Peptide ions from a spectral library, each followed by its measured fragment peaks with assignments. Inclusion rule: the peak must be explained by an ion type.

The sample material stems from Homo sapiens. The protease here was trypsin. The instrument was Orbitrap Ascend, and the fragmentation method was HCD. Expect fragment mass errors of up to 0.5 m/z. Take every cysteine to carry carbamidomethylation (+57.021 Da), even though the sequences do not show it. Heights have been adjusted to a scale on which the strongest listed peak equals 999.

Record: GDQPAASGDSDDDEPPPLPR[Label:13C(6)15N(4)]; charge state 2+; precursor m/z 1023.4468
173.1 47 b2
185.1 56 y1
282.2 132 y2
284.1 57 b3-NH3
301.0 174 b3
398.2 47 b4
452.1 51 b5-NH3
469.2 70 b5
492.2 138 y4
540.4 62 b6
571.3 66 y5-H2O
589.5 327 y5
627.3 47 b7
668.5 97 y6-H2O
686.4 999 y6
815.5 210 y7
873.4 449 y17++
930.6 85 y8
931.6 63 y8 13C
1045.6 93 y9
1160.6 101 y10
1247.6 268 y11
1362.5 87 y12
1419.7 459 y13
1506.8 693 y14
1577.8 297 y15
1648.8 97 y16
1745.8 271 y17
P(correct): 99%

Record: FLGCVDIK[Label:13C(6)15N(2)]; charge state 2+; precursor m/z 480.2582
137.1 191 y1-H2O
155.1 138 y1
233.1 484 a2
261.1 74 b2
268.2 242 y2
300.1 22 b3-H2O
383.2 298 y3
384.2 86 y3 13C
482.3 90 y4
699.4 999 y6
700.3 27 y6 13C
812.5 200 y7
P(correct): 99%

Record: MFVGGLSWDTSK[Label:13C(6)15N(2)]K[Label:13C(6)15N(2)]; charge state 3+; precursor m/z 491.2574
137.1 229 y1-H2O
155.2 73 y1
159.1 248 imm W
251.1 999 a2
279.1 412 b2
291.3 84 y2
378.2 130 b3 or y3
390.9 40 y6++
434.2 145 y7++
479.3 271 y4
519.3 110 y9++
547.8 507 b10++ or y10++
576.3 91 y5-H2O
594.4 433 y5
597.3 333 y11++
670.9 73 y12++
762.5 48 y6-H2O
780.5 410 y6
849.5 94 y7-H2O
867.5 834 y7
868.5 55 y7 13C
980.6 85 y8
1037.6 135 y9
1076.6 84 y10-H2O or b10-H2O
1094.6 804 y10
1095.7 74 y10 13C
1193.7 40 y11
P(correct): 99%

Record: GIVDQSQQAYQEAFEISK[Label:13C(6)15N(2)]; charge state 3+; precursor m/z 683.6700
242.2 586 y2 or a3
355.3 246 y3
484.3 426 y4
631.4 643 y5
661.4 239 y11++
674.4 204 b12++
702.5 780 y6
728.4 187 b7
813.5 247 y7-H2O
831.5 999 y7
856.6 230 b8
927.5 401 b9
941.5 196 y8-H2O
959.5 636 y8
1122.6 513 y9
1193.6 291 y10
P(correct): 99%

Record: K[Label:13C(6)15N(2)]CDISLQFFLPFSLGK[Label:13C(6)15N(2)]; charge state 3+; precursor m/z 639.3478
280.2 99 y5++ or b2-NH3
412.2 155 b3
413.2 60 b3 13C
427.3 129 b7++
500.8 137 b8++
525.2 74 b4
559.4 85 y5
594.3 236 b5-H2O
612.3 315 b5
656.4 999 y6
657.3 111 y6 13C
697.4 66 a6
707.4 126 b6-H2O
725.4 156 b6
769.5 244 y7
853.5 338 b7
854.4 74 b7 13C
916.6 285 y8
982.5 78 b8-H2O
1000.5 289 b8
1063.7 143 y9
P(correct): 99%

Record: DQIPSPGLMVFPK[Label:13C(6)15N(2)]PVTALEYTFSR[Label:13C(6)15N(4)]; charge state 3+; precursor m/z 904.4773
185.1 70 y1
216.1 36 a2
226.1 43 b2-H2O
227.1 111 b2-NH3
244.0 486 b2
254.1 31 y2-H2O
340.2 28 b3-NH3
357.1 72 b3
401.2 32 y3-H2O
454.3 28 b4
715.5 30 y12++
837.6 34 y14++
887.1 44 y15++
925.6 48 y7
952.6 45 y16++
996.6 35 y8
1086.2 310 y19++
1097.6 46 y9
1129.7 84 y20++
1178.2 999 y21++
1234.7 68 y22++
1293.7 172 y11
1526.9 329 y13
1527.9 37 y13 13C
1673.9 173 y14
1773.0 71 y15
1904.0 40 y16
P(correct): 99%